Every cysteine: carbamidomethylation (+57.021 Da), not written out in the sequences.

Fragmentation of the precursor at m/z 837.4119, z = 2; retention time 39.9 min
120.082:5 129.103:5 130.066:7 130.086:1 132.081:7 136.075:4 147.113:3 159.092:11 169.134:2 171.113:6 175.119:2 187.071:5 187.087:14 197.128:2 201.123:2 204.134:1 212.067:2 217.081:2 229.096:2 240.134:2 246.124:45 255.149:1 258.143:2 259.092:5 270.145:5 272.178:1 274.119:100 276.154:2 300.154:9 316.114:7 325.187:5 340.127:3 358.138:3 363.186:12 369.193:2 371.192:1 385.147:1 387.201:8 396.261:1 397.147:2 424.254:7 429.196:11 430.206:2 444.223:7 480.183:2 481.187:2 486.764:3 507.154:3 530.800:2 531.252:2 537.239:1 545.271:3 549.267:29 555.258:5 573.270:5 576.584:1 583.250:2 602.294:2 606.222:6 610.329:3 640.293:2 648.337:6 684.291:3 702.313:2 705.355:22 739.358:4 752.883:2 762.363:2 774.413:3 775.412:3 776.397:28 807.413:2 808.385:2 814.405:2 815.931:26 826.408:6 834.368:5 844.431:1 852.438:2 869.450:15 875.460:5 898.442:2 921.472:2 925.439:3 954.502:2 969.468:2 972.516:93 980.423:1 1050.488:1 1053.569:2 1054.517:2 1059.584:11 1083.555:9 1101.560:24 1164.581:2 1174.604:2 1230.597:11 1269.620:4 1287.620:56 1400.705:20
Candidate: SWLGEEPVAGVWSEK - 0.99
Modified residues: none; Chemical formula: C77H112N18O24; Precursor mass error: -0.3 ppm; Species: Homo sapiens; Precursor neutral mass: 1672.809 Da
Fragment matches:
274.12	b(2)
972.52	y(9)
1287.62	y(12)
246.12	a(2)
549.27	y(4)
776.40	y(7)
1101.56	y(10)
705.36	y(6)
1400.71	y(13)
363.19	y(3)
429.20	LGEE internal
1230.60	y(11)
159.09	imm. W
1083.56	y(10)-18
300.15	LGE internal
387.20	b(3)
444.22	b(4)
316.11	GEE internal
424.25	PVAGV internal
171.11	LG internal
648.34	y(5)
875.46	y(8)
187.07	GE internal
573.27	b(5)
555.26	b(5)-18
325.19	PVAG internal
259.09	EE internal
129.10	y(1)-18
1269.62	y(12)-18
147.11	y(1)
684.29	b(6)-18
486.76	y(9)(2+)
545.27	a(5)
969.47	b(9)
258.14	y(2)-18
954.50	y(9)-18
197.13	PV internal
898.44	b(8)
169.13	PV-28 internal
531.25	y(4)-18
369.19	b(3)-18
217.08	SE internal
276.15	y(2)
702.31	b(6)
430.21	GVWS internal
130.09	y(1)-17

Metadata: This sample is of Homo sapiens origin. The sample: run type: fraction series; strain: Hep3B; material: cells; health: hepatocellular carcinoma; method: Q Exactive, data-dependent LC-MS/MS; fraction: fraction 5. The fragments were produced by HCD.